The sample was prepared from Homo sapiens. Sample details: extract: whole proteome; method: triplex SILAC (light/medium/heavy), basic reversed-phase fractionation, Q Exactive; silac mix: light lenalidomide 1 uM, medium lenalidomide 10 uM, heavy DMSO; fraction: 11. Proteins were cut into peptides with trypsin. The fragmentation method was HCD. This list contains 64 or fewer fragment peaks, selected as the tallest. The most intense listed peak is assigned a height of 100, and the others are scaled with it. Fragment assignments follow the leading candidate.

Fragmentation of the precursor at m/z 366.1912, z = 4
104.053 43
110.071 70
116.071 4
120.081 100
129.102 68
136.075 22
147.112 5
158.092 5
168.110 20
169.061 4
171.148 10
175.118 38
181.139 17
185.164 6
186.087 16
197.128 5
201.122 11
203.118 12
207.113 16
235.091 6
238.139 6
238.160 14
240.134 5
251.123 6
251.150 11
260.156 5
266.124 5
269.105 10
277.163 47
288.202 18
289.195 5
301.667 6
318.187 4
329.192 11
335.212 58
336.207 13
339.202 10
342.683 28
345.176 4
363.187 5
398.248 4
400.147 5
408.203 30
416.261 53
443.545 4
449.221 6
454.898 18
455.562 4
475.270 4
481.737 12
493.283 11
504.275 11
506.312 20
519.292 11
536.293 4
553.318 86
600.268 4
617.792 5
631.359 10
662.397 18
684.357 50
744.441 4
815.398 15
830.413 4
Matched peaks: y1 at 175.12; y2 at 288.20; y3 at 416.26; y4 at 553.32; y4^2+ at 277.16; y5 at 684.36; y5^2+ at 342.68; y6 at 815.40; y6^2+ at 408.20; y7^2+ at 481.74; y10^2+ at 617.79; y11^3+ at 454.90; y1-NH3 at 158.09; y3-H2O at 398.25; y4-NH3 at 536.29; int GQ at 186.09; int HQ at 266.12; int MH at 269.11; int MMH at 400.15; M immonium at 104.05; H immonium at 110.07; F immonium at 120.08
Proposed peptide: VKGQSFMMHQIR, probability 99%
Calculated mass: 1460.7381 Da
Explained intensity: 58%
Cleavages seen: 9 of 11
Protein match: Pseudouridylate synthase 1 homolog (PUS1, Q9Y606)
Position in protein: 284-295
Protein's organism: Homo sapiens
Neutral mass: 1460.736 Da
Order taken from the database: G3-S5